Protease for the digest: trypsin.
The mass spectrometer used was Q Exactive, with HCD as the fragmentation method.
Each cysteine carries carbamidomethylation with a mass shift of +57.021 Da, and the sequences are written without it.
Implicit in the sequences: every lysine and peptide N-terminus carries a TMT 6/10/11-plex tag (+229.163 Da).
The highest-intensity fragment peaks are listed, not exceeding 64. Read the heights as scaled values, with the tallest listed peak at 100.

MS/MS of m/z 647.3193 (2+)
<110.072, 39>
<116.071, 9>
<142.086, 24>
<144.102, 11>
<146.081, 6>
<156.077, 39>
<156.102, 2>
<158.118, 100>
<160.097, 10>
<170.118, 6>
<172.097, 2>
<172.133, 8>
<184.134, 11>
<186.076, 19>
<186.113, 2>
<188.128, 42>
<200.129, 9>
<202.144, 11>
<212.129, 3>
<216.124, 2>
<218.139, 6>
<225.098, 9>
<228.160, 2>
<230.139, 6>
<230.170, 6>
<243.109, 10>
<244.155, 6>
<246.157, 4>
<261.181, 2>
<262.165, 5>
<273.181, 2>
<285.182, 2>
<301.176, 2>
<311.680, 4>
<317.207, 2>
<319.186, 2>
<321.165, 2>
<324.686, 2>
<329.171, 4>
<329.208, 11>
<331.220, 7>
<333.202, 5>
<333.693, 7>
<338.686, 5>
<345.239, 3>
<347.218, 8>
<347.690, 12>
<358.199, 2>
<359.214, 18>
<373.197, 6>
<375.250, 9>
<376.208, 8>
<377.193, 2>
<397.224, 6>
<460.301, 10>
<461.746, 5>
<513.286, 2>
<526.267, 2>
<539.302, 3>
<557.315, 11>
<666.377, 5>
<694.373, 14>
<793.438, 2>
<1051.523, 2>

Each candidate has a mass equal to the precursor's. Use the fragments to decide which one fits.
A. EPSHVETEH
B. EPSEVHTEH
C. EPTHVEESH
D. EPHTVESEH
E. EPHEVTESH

(C)
In terms of matched b and y ions, the counts are 2 for A, 2 for B, 11 for C, 7 for D and 6 for E.

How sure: near certain
Labelled peaks: 156.077 -> y1+ | 110.072 -> immonium H | 359.214 -> b1+ | 694.373 -> b4+ | 347.690 -> b4++ | 557.315 -> b3+ | 243.109 -> y2+ | 225.098 -> y2-H2O+ | 331.220 -> a1+ | 230.170 -> tag ion | 397.224 -> b5++ | 338.686 -> b4-H2O++ | 666.377 -> a4+ | 461.746 -> b6++ | 539.302 -> b3-H2O+ | 793.438 -> b5+ | 526.267 -> b7++ | 1051.523 -> b7+